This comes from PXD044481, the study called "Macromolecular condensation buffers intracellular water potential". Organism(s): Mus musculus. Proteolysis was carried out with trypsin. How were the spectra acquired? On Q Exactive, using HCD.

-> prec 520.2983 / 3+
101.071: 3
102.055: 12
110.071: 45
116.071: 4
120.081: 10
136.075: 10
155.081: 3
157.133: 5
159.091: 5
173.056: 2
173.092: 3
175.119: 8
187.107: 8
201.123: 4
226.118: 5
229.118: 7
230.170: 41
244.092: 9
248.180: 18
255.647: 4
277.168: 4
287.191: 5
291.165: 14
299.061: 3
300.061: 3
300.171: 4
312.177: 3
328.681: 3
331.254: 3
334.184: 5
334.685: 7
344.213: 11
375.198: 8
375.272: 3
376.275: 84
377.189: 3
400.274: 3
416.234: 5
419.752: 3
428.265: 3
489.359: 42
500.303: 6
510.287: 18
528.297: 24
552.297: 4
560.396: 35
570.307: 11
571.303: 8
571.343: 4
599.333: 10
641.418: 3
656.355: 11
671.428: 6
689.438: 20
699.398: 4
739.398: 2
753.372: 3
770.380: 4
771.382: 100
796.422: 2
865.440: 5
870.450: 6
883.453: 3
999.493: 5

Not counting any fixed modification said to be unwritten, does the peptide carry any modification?
The answer is yes: a TMT 6/10/11-plex tag on the N-terminus and a TMT 6/10/11-plex tag on K12.

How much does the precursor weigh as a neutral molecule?
The m/z less the proton mass (1.00728), all multiplied by 3, is 1557.873 Da.

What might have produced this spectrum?
(tmt)-GGPSAGDVEAIK(tmt)
Chance of being right: 0.99
Could also be: none close

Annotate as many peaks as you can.
| m/z | ion |
|---|---|
| 102.055 | imm E |
| 155.081 | GP internal |
| 173.056 | GD internal |
| 201.123 | VE-CO internal |
| 229.118 | VE internal |
| 230.170 | cleaved tag |
| 244.092 | AGD internal |
| 287.191 | b1 |
| 344.213 | b2 |
| 376.275 | y1 |
| 489.359 | y2 |
| 500.303 | a4 |
| 510.287 | b4-H2O |
| 528.297 | b4 |
| 560.396 | y3 |
| 571.343 | a5 |
| 599.333 | b5 |
| 656.355 | b6 |
| 671.428 | y4-H2O |
| 689.438 | y4 |
| 753.372 | b7-H2O |
| 771.382 | b7 |
| 870.450 | b8 |
| 999.493 | b9 |

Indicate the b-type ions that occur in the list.
b1, b2, b4, b5, b6, b7, b8 and b9.